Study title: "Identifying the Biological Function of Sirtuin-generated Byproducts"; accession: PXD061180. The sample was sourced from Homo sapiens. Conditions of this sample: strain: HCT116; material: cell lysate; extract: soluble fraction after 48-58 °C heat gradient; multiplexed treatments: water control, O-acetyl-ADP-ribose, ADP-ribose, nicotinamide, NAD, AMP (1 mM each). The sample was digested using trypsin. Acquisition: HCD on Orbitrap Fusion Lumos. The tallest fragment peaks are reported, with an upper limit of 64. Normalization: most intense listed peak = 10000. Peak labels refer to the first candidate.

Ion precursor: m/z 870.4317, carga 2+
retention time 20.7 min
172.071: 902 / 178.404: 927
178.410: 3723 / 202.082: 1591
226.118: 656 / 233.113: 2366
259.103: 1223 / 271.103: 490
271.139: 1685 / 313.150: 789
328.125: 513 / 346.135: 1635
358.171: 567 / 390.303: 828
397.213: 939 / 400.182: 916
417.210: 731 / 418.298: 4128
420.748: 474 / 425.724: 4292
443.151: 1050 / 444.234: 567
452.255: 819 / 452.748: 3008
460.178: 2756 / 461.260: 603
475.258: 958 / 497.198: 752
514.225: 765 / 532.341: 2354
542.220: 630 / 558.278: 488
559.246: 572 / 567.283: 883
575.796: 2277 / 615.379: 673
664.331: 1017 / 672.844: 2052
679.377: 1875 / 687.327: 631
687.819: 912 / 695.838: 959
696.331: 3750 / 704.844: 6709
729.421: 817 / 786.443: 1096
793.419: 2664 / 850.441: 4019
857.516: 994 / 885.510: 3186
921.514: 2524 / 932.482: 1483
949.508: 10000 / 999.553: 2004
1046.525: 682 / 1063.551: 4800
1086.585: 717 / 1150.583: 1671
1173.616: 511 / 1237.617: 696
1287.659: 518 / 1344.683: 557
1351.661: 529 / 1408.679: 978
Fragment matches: 233.11 is y2 +VD | 418.30 is b1 +[+304.2071]-I | 532.34 is b2 +N | 679.38 is b3 +M[+15.9949] | 793.42 is b4 +N | 850.44 is b5 +G | 949.51 is b6 +V | 1063.55 is b7 +N | 1150.58 is b8 +S | 1237.62 is b9 +S | 1351.66 is b10 +N | 1408.68 is b11 +G | 615.38 is b3-CH4SO | 729.42 is b4-CH4SO | 786.44 is b5-CH4SO | 885.51 is b6-CH4SO | 932.48 is b6-NH3 | 999.55 is b7-CH4SO | 1046.53 is b7-NH3 | 1086.59 is b8-CH4SO | 1173.62 is b9-CH4SO | 1287.66 is b10-CH4SO | 1344.68 is b11-CH4SO | 390.30 is a1 | 921.51 is a6 | 259.10 is SNG internal | 271.14 is NGV internal | 346.14 is SSNG internal | 358.17 is GVNS internal
Interpretation: [+304.2071]-INM[+15.9949]NGVNSSNGVVD, 99%
Modified residues: a TMTpro tag on the N-terminus and oxidation on M3
Monoisotopic mass: 1738.8481 Da
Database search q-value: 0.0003
Termini: one end was not made by the enzyme
Order not shown by the fragments: V13-D14